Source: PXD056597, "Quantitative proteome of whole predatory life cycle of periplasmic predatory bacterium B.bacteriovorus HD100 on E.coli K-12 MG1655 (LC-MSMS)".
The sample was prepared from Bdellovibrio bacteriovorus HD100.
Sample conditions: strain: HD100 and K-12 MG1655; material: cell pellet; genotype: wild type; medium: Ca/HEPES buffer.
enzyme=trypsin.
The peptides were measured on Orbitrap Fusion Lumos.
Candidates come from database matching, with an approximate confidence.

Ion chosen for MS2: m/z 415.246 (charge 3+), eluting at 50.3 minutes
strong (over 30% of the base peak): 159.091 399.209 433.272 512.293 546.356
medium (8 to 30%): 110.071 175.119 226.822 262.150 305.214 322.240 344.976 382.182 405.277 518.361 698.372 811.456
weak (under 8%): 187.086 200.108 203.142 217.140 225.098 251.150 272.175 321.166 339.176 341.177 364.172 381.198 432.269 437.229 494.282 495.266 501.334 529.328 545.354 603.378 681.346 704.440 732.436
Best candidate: [+304.2071]-QIWLHSR 99%
PTMs: a TMTpro tag on the N-terminus
Explained intensity: 88%
Bonds covered: 6 of 6
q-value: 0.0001
Observed mass: 1242.716 Da
Stretches of unproven order: none
Fragment matches:
m/z 110.071: immonium H
m/z 159.091: immonium W
m/z 175.119: y1
m/z 200.108: y3++
m/z 225.098: int(HS)
m/z 251.150: int(LH)
m/z 262.150: y2
m/z 305.214: cleaved tag
m/z 341.177: y5-NH3++
m/z 381.198: y3-H2O
m/z 382.182: y3-NH3
m/z 399.209: y3
m/z 405.277: a1
m/z 433.272: b1
m/z 437.229: int(WLH)
m/z 494.282: y4-H2O
m/z 495.266: y4-NH3
m/z 512.293: y4
m/z 518.361: a2
m/z 529.328: b2-NH3
m/z 546.356: b2
m/z 681.346: y5-NH3
m/z 698.372: y5
m/z 704.440: a3
m/z 732.436: b3
m/z 811.456: y6